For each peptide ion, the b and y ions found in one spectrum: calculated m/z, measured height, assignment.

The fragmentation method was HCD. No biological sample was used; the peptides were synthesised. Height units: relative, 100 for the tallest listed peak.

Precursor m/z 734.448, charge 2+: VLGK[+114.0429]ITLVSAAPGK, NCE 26
147.113; 7 y1
204.134; 4 y2
213.160; 14 b2
270.181; 3 b3
301.187; 100 y3
372.224; 20 y4
443.261; 8 y5
512.319; 41 b4
513.321; 6 b9(2+)
530.293; 39 y6
599.861; 16 y11(2+)
625.403; 37 b5
628.372; 73 y12(2+)
629.362; 28 y7
684.914; 22 y13(2+)
726.451; 14 b6
742.446; 22 y8
839.535; 10 b7
843.493; 81 y9
938.603; 20 b8
956.578; 82 y10
1025.635; 5 b9
1096.672; 7 b10
1167.710; 34 b11
1198.715; 5 y11
1255.737; 32 y12

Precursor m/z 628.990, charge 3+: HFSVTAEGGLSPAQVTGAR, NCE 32
175.119; 4 y1
285.135; 11 b2
303.178; 5 y3
372.167; 2 b3
386.685; 8 b7(2+)
400.225; 32 y8(2+)
404.225; 16 y4
415.196; 12 b8(2+)
443.706; 5 b9(2+)
443.741; 7 y9(2+)
471.235; 5 b4
503.294; 17 y5
543.764; 6 b11(2+)
572.283; 5 b5
631.352; 22 y6
643.320; 14 b6
702.389; 20 y7
772.362; 9 b7
799.442; 100 y8
829.384; 7 b8
886.405; 61 b9
999.489; 11 b10
1056.580; 1 y11
1086.521; 9 b11
1113.601; 5 y12

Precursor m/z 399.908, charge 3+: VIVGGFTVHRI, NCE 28
213.160; 68 b2
262.669; 4 y4(2+)
288.203; 23 y2
312.228; 1 b3
313.193; 19 y5(2+)
386.727; 18 y6(2+)
415.238; 31 y7(2+)
425.262; 55 y3
426.271; 9 b5
443.748; 100 y8(2+)
493.283; 72 y9(2+)
524.330; 31 y4
549.825; 4 y10(2+)
625.378; 42 y5
772.446; 6 y6
829.468; 12 y7
886.489; 45 y8
985.558; 2 y9

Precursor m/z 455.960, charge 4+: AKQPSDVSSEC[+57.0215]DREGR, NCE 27
200.139; 4 b2
232.140; 3 y2
259.146; 4 y4(2+)
314.158; 4 b6(2+)
328.198; 6 b3
363.693; 1 b7(2+)
365.821; 2 y9(3+)
396.674; 4 y6(2+)
461.196; 8 y7(2+)
498.548; 1 y13(3+)
504.712; 34 y8(2+)
548.228; 100 y9(2+)
583.932; 1 y15(3+)
597.762; 14 y10(2+)
627.310; 18 b6
655.276; 12 y11(2+)
698.792; 3 y12(2+)
726.378; 3 b7
747.318; 2 y13(2+)

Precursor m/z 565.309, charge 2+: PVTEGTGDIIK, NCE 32
147.113; 15 y1
197.128; 50 b2
260.197; 10 y2
298.176; 13 b3
373.281; 10 y3
427.219; 5 b4
484.240; 1 b5
488.308; 2 y4
545.329; 5 y5
646.377; 4 y6
703.398; 31 y7
757.336; 11 b8
832.441; 18 y8
870.420; 4 b9
933.489; 100 y9
1032.557; 18 y10

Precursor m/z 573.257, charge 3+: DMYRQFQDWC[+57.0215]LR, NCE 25
175.119; 4 y1
247.075; 16 b2
288.203; 5 y2
317.660; 3 y4(2+)
347.652; 4 b5(2+)
375.174; 2 y5(2+)
410.138; 1 b3
421.187; 5 b6(2+)
439.203; 2 y6(2+)
448.234; 24 y3
485.216; 5 b7(2+)
512.737; 2 y7(2+)
542.729; 3 b8(2+)
566.239; 4 b4
634.313; 29 y4
654.817; 17 y9(2+)
694.298; 14 b5
736.349; 100 y10(2+)
749.340; 52 y5
801.869; 2 y11(2+)
841.366; 14 b6
877.398; 12 y6
969.425; 4 b7
1024.467; 1 y7
1084.452; 8 b8

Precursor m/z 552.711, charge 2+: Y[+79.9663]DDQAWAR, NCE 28
175.119; 55 y1
246.156; 88 y2
359.064; 46 b2
432.235; 90 y3
474.091; 5 b3
503.272; 100 y4
631.331; 37 y5
673.187; 14 b5
746.358; 68 y6
861.385; 24 y7

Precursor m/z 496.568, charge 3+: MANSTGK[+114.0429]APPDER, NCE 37
175.119; 18 y1
203.085; 13 b2
258.624; 5 y4(2+)
304.162; 81 y2
307.151; 24 y5(2+)
317.128; 6 b3
404.160; 3 b4
419.188; 10 y3
516.241; 42 y4
562.229; 2 b6
586.289; 1 y10(2+)
613.294; 100 y5
684.331; 40 y6
875.404; 1 b8
926.469; 3 y7
983.490; 9 y8
1084.538; 2 y9

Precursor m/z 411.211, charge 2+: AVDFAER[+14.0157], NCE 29
171.113; 16 b2
189.135; 13 y1
286.140; 5 b3
318.177; 3 y2
389.214; 13 y3
536.283; 31 y4
651.310; 100 y5
750.378; 3 y6

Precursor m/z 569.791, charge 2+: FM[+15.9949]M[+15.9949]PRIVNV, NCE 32
118.086; 11 y1
232.129; 31 y2
295.111; 55 b2
331.198; 2 y3
348.154; 19 b5(2+)
404.696; 19 b6(2+)
422.739; 3 y7(2+)
442.146; 14 b3
454.230; 11 b7(2+)
496.257; 5 y8(2+)
511.252; 12 b8(2+)
600.383; 4 y5
695.300; 7 b5
697.436; 100 y6
808.384; 15 b6
844.471; 83 y7
907.453; 28 b7
991.506; 7 y8
1021.496; 11 b8

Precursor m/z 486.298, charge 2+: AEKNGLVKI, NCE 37
132.102; 30 y1
201.087; 26 b2
260.197; 100 y2
329.182; 5 b3
359.265; 13 y3
386.258; 9 y7(2+)
443.225; 11 b4
500.246; 10 b5
529.371; 13 y5
613.330; 23 b6
643.414; 23 y6
712.399; 19 b7
771.509; 30 y7

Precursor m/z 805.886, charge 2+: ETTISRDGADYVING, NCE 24
190.082; 48 y2
303.166; 36 y3
402.235; 3 y4
523.741; 9 b10(2+)
605.273; 45 b11(2+)
654.807; 41 b12(2+)
711.349; 8 b13(2+)
768.370; 5 b14(2+)
931.448; 6 b9
1046.475; 22 b10
1166.544; 5 y11
1209.538; 39 b11
1308.607; 100 b12
1421.691; 38 b13

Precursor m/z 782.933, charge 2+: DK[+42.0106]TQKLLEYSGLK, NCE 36
147.113; 61 y1
260.197; 23 y2
286.140; 100 b2
317.218; 39 y3
387.187; 56 b3
404.250; 52 y4
515.246; 8 b4
525.813; 5 y9(2+)
567.314; 58 y5
640.366; 5 y11(2+)
643.341; 7 b5
696.356; 39 y6
725.419; 12 y12(2+)
756.425; 32 b6
809.440; 59 y7
869.509; 14 b7
922.524; 69 y8
998.552; 16 b8
1050.619; 42 y9
1178.678; 13 y10
1279.726; 26 y11
1305.668; 2 b11